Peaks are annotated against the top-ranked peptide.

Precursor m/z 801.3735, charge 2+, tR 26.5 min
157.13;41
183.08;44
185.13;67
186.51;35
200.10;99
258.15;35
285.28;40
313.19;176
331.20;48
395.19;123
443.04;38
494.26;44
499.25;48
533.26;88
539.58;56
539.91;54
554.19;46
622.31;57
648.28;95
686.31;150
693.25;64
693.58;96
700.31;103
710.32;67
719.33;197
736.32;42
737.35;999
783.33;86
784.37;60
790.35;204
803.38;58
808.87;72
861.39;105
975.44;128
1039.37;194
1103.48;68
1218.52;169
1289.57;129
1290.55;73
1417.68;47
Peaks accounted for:
y4 533.26
y5 648.28
y6 719.33
y7 790.35
y8 861.39
y9 975.44
y10 1103.48
y11 1218.52
y12 1289.57
b2 185.13
b3 313.19
b5 499.25
y2-H2O 258.15
y13-H2O++ 700.31
y14-NH3++ 736.32
a2 157.13
Matches: {"LAQADQNAAADEQEK": "99%"}
Modifications: none | Chemical formula: C64H104N20O28 | Error: -0.3 ppm | Explained intensity: 39% | Backbone bonds with an ion: 10 of 14 | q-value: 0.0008 | Protein's organism: Pristionchus pacificus | Residues whose order the peaks leave open: L1-A2, E12-K15

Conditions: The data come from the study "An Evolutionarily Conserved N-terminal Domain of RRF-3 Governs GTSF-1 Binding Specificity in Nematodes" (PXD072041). Organisms in this study: Caenorhabditis briggsae and Pristionchus pacificus. Sample conditions: material: whole animals (gravid adults); genotype: wild type; treatment: IgG control (rabbit IgG); time: adult; extract: immunoprecipitation. The protease here was trypsin. Spectra from Q Exactive Plus, fragmentation method HCD.